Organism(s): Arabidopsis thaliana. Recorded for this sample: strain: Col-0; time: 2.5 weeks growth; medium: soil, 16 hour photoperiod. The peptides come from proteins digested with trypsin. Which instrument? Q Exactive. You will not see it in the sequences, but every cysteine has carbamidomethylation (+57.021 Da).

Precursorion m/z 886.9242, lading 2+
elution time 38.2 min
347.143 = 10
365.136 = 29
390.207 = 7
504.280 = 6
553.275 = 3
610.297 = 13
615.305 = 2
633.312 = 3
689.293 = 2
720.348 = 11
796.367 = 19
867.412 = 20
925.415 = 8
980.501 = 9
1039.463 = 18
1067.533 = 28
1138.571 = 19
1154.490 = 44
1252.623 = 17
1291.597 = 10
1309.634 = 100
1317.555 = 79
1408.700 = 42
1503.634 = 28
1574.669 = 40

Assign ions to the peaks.
615.305: y5-H2O | 633.312: y5 | 689.293: b7-NH3 | 720.348: y6 | 867.412: y7 | 980.501: y8 | 1067.533: y9 | 1138.571: y10 | 1252.623: y11 | 1309.634: y12 | 1408.700: y13

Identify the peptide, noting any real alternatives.
NSYVGNASIFSELEDK
Assignment confidence: 99%
Next best: n/a
Probable second peptide in the scan: VVAWYDNEWGYSQR, 2+, precursor 886.91. Ions: 553.275: y4 | 610.297: y5 | 1039.463: y8 | 1154.490: y9 | 1317.555: y10 | 1503.634: y11 | 1574.669: y12